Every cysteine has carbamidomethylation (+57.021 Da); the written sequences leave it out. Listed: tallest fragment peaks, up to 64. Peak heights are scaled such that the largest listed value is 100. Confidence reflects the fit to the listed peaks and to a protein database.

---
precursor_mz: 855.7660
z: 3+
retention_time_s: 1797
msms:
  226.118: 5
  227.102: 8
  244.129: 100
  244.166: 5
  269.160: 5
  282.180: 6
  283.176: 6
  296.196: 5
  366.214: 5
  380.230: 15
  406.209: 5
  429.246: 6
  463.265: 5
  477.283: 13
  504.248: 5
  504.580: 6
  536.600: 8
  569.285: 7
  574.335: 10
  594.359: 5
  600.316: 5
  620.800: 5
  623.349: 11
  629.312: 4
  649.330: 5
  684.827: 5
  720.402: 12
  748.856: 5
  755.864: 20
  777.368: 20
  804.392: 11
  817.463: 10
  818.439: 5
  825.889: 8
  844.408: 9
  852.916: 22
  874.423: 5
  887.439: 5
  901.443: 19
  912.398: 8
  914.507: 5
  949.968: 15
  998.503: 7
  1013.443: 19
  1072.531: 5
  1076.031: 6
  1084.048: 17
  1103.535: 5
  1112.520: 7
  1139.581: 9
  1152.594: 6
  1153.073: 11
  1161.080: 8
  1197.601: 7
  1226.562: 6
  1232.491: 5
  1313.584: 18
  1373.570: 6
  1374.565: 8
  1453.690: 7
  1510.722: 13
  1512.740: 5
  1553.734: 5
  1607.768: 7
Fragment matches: nothing assigned
Assignment: not identified
Precursor neutral mass: 2564.276 Da

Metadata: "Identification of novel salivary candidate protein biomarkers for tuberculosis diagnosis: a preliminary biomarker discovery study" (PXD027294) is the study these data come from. The analysed material came from Homo sapiens. Conditions of this sample: material: saliva. Proteolysis: trypsin. Fragmentation by HCD; spectra measured on Q Exactive.